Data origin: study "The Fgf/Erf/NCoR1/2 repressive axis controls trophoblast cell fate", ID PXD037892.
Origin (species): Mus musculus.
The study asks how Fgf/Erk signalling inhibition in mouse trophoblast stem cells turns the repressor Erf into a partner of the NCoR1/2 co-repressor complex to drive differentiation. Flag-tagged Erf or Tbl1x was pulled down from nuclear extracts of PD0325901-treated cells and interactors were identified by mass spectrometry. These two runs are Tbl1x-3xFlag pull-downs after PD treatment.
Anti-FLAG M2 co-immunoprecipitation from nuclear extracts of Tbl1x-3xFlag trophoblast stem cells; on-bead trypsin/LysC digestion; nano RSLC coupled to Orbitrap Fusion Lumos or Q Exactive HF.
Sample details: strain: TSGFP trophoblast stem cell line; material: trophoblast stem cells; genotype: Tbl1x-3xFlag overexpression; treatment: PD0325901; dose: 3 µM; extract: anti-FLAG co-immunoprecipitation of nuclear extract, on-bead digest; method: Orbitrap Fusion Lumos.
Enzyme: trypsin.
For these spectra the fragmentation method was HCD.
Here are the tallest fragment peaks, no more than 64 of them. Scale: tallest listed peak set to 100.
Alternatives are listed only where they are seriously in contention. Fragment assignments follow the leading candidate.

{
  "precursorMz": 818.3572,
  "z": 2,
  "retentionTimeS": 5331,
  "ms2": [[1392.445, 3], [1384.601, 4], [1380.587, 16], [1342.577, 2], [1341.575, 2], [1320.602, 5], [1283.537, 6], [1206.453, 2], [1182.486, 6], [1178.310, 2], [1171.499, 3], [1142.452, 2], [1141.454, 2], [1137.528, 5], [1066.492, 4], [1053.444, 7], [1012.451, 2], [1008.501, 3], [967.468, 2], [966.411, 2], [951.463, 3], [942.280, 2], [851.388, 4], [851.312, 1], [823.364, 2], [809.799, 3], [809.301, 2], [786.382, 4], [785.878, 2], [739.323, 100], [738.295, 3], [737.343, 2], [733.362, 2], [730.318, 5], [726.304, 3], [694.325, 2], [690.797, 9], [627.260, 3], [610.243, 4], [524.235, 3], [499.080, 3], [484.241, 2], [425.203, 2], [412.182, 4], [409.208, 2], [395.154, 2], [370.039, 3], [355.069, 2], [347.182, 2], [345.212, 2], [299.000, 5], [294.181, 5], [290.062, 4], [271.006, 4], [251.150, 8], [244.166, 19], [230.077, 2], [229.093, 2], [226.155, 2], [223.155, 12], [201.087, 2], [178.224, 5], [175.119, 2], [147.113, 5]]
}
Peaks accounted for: 175.119 y1, 395.154 y3, 610.243 y5, 738.295 y6, 851.388 y7, 966.411 y8, 1053.444 y9, 1182.486 y10, 1283.537 y11, 1380.587 y12, 690.797 y12++, 739.323 y13++, 730.318 y13-H2O++, 425.203 internal-PPTE, 627.260 internal-PPTESD
Call: ASPPTESDLQSQAC(mmts)R
Est. probability: 0.99
Mods: methylthio (MMTS) blocking on C14 | Monoisotopic mass: 1634.7029 Da | Bond coverage: 11 of 14 | Taxon: Mus musculus | Observed mass: 1634.700 Da | Stretches of unproven order: A1-S2, S11-Q12, A13-C14
Likely interfering peptide: HINM(ox)DGTINVDDFK [z=2] - 147.113 y1, 251.150 b2, 294.181 y2, 409.208 y3, 524.235 y4, 737.343 y6, 1008.501 y9, 1012.451 b9, 1341.575 b12, 1384.601 y12